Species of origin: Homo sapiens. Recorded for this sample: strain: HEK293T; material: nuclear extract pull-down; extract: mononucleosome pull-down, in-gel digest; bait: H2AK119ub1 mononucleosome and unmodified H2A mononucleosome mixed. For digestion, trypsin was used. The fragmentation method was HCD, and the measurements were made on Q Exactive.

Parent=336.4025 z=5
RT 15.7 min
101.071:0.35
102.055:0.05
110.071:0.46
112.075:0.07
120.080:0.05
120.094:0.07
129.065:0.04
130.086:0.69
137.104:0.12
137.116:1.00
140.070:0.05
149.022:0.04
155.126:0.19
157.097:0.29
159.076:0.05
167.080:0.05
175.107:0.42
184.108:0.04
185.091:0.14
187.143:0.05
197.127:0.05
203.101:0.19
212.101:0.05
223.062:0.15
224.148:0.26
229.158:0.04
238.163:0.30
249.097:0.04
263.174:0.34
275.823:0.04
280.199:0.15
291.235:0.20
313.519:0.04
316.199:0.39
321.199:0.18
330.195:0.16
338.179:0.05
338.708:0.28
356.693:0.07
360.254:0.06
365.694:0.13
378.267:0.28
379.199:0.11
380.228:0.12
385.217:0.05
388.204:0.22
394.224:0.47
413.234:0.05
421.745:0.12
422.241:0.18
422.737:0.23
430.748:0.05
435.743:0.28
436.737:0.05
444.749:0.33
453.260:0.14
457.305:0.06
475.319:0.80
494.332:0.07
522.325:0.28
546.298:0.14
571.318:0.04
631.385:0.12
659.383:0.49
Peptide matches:
1) LR[Label:13C(6)15N(4)]IEHQTITTPSK[Label:13C(6)15N(2)]K[Label:13C(6)15N(2)] - very strong
PTMs: a heavy SILAC label on R2, a heavy SILAC label on K13 and a heavy SILAC label on K14; Elemental formula: C54[13C]18H126N14[15N]8O22; Calculated mass: 1676.9784 Da; Mass error: -1.3 ppm; Share of listed intensity explained: 68%; Bonds covered: 9 of 13; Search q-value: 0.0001; Protein: Replication factor C subunit 3 (RFC3, P40938); Neutral mass: 1676.976 Da; Order not shown by the fragments: L1-R2, I3-E4, I8-T10
Explained peaks:
101.071:0.35 Imm-Q
102.055:0.05 Imm-E
110.071:0.46 Imm-H
112.075:0.07 unknown
120.080:0.05 unknown
120.094:0.07 unknown
129.065:0.04 unknown
130.086:0.69 unknown
137.104:0.12 unknown
137.116:1.00 y1-H2O
140.070:0.05 unknown
149.022:0.04 unknown
155.126:0.19 y1
157.097:0.29 int(PS-CO)
159.076:0.05 unknown
167.080:0.05 int(PS-H2O)
175.107:0.42 int(TT-CO)
184.108:0.04 unknown
185.091:0.14 int(PS)
187.143:0.05 unknown
197.127:0.05 unknown
203.101:0.19 int(TT)
212.101:0.05 unknown
223.062:0.15 unknown
224.148:0.26 int(SK[Label:13C(6)15N(2)])
229.158:0.04 y4-H2O++
238.163:0.30 y4++
249.097:0.04 unknown
263.174:0.34 b2-NH3
275.823:0.04 unknown
280.199:0.15 b2
291.235:0.20 y2
313.519:0.04 unknown
316.199:0.39 unknown
321.199:0.18 int(PSK[Label:13C(6)15N(2)])
330.195:0.16 b5++
338.179:0.05 unknown
338.708:0.28 unknown
356.693:0.07 unknown
360.254:0.06 y3-H2O
365.694:0.13 unknown
378.267:0.28 y3
379.199:0.11 unknown
380.228:0.12 unknown
385.217:0.05 b6-H2O++
388.204:0.22 unknown
394.224:0.47 b6++
413.234:0.05 unknown
421.745:0.12 unknown
422.241:0.18 unknown
422.737:0.23 unknown
430.748:0.05 unknown
435.743:0.28 b7-H2O++
436.737:0.05 unknown
444.749:0.33 b7++
453.260:0.14 unknown
457.305:0.06 y4-H2O
475.319:0.80 y4
494.332:0.07 a4
522.325:0.28 b4
546.298:0.14 int(R[Label:13C(6)15N(4)]IEH)
571.318:0.04 unknown
631.385:0.12 a5
659.383:0.49 b5